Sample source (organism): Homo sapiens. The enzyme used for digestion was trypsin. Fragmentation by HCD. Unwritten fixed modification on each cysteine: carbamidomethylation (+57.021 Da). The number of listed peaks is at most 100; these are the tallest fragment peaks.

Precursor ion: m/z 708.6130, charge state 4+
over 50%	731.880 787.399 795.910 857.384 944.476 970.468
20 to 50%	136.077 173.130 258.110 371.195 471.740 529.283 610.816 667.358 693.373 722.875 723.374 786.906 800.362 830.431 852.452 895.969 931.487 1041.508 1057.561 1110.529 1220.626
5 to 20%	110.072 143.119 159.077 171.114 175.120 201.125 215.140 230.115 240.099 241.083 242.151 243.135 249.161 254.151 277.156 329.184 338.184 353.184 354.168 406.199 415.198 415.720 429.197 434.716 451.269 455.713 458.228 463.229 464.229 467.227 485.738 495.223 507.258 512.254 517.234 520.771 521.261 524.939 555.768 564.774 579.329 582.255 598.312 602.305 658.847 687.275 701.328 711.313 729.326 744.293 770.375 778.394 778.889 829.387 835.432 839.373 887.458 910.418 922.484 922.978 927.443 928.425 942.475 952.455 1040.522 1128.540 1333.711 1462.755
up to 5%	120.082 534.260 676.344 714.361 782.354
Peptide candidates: {"LEDHSFAGLASLQELYLNHNQLYR": "99%"}
Chemical formula: C127H191N35O39 | Intensity explained: 87% | Bonds covered: 21 of 23 | Precursor neutral mass: 2830.423 Da | Order taken from the database: L1-E2, D3-H4
Explained peaks:
mz,ion
175.120,y1
338.184,y2
451.269,y3
579.329,y4
693.373,y5
830.431,y6
415.720,y6++
944.476,y7
1057.561,y8
529.283,y8++
1220.626,y9
610.816,y9++
1333.711,y10
667.358,y10++
1462.755,y11
731.880,y11++
795.910,y12++
852.452,y13++
895.969,y14++
931.487,y15++
243.135,b2
495.223,b4
582.255,b5
729.326,b6
800.362,b7
857.384,b8
429.197,b8++
970.468,b9
485.738,b9++
1041.508,b10
521.261,b10++
1128.540,b11
564.774,b11++
676.344,y5-NH3
927.443,y7-NH3
464.229,y7-NH3++
520.771,y8-NH3++
602.305,y9-NH3++
658.847,y10-NH3++
722.875,y11-H2O++
723.374,y11-NH3++
786.906,y12-H2O++
787.399,y12-NH3++
887.458,y14-NH3++
922.484,y15-H2O++
922.978,y15-NH3++
711.313,b6-H2O
782.354,b7-H2O
839.373,b8-H2O
952.455,b9-H2O
512.254,b10-H2O++
1110.529,b11-H2O
555.768,b11-H2O++
215.140,a2
467.227,a4
701.328,a6
829.387,a8
942.475,a9
143.119,GL-CO internal
159.077,AS internal
171.114,GL internal
173.130,SL-CO internal
201.125,SL internal
230.115,QE-CO internal
240.099,QE-H2O internal
242.151,LQ internal
249.161,LY-CO internal
258.110,QE internal
277.156,LY internal
329.184,SLQ internal
353.184,LQE-H2O internal
371.195,LQE internal
406.199,ELY internal
458.228,SLQE internal
534.260,QELY internal
110.072,Imm-H
120.082,Imm-F
136.077,Imm-Y